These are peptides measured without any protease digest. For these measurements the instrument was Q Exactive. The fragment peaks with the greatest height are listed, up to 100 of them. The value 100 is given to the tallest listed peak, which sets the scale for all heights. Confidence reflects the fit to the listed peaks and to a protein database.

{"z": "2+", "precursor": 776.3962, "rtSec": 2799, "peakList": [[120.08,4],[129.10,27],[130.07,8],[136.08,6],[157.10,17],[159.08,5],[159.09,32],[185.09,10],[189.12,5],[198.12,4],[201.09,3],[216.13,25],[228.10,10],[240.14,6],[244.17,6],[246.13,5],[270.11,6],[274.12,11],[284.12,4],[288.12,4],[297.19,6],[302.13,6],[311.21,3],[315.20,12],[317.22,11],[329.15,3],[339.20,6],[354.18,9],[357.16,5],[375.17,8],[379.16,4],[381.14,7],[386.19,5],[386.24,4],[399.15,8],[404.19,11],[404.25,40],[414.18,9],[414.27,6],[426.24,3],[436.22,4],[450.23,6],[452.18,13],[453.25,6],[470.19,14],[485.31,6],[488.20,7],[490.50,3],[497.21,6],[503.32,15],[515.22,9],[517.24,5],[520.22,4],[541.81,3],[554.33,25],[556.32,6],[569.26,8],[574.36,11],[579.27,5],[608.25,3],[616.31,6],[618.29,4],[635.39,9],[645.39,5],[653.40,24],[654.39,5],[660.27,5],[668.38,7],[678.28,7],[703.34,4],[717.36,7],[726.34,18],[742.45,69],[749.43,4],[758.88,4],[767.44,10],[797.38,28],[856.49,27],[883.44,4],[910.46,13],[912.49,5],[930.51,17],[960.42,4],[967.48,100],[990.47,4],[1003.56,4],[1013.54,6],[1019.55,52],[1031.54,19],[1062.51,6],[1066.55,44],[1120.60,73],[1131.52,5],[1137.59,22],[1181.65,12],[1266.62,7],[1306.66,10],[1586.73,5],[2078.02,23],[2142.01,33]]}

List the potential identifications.
GTSWTYNPAAVSKVA
P(correct): 99%

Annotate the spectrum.
136.08: immonium Y, 159.08: b2, 159.09: immonium W, 189.12: y2, 228.10: b3-H2O, 240.14: PAA internal, 297.19: VSK-H2O internal, 315.20: VSK internal, 317.22: y3, 339.20: PAAV internal, 354.18: NPAA internal, 357.16: TSW-H2O internal, 375.17: TSW internal, 379.16: TYN internal, 386.24: y4-H2O, 404.25: y4, 414.18: b4-H2O, 414.27: VSKV internal, 426.24: PAAVS internal, 485.31: y5-H2O, 503.32: y5, 515.22: b5-H2O, 554.33: PAAVSK internal, 574.36: y6, 645.39: y7, 678.28: b6-H2O, 742.45: y8, 856.49: y9, 960.42: b9-H2O, 1019.55: y10, 1120.60: y11, 1131.52: b11-NH3, 1306.66: y12

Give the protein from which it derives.
E3 ubiquitin-protein ligase MIB1 (MIB1, Q86YT6), residues 387 to 401.

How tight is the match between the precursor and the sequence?
Using the theoretical m/z of 776.3937, one obtains an error of +3.2 ppm.

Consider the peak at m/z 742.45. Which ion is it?
That's y8 at m/z 742.45, in other words the last 8 residues (PAAVSKVA), charge 1+.

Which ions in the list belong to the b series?
b2.